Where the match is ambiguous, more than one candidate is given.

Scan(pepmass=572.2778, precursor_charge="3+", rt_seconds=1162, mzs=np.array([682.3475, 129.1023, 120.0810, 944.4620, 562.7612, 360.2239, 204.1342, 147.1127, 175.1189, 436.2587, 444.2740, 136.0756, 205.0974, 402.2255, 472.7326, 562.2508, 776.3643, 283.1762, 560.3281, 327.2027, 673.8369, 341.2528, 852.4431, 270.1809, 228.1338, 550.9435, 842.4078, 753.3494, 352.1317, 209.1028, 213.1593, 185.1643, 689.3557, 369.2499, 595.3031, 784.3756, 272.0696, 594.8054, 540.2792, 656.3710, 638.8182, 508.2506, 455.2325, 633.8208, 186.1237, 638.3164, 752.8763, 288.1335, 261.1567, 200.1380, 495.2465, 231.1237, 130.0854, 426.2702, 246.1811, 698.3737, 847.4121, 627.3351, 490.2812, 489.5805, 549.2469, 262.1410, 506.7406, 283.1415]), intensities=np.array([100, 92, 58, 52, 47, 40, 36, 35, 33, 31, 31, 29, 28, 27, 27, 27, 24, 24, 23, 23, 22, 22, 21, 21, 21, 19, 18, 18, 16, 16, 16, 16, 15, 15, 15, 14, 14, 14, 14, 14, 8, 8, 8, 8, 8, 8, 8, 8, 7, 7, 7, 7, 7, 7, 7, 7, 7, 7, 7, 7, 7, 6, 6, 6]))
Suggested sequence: FGM[+15.9949]PGKHPANLC[+57.0215]QNK
Confidence: firm, 99%
Modified residues: oxidation on M3 and carbamidomethylation on C12
Monoisotopic mass: 1713.8079 Da
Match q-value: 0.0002
Measured neutral mass: 1713.812 Da
Ions assigned: 147.1127 is y1; 261.1567 is y2; 549.2469 is y4; 776.3643 is y6; 847.4121 is y7; 944.4620 is y8; 472.7326 is y8++; 633.8208 is y11++; 682.3475 is y12++; 455.2325 is y12+++; 784.3756 is y14++; 205.0974 is b2; 352.1317 is b3; 129.1023 is y1-H2O; 130.0854 is y1-NH3; 673.8369 is y12-NH3++; 288.1335 is b3-CH4SO; 753.3494 is b7-H2O; 550.9435 is precursor-CH4SO+++; 283.1415 is internal-PAN; 283.1762 is internal-PGK; 120.0810 is immonium F

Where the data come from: For digestion, trypsin was used.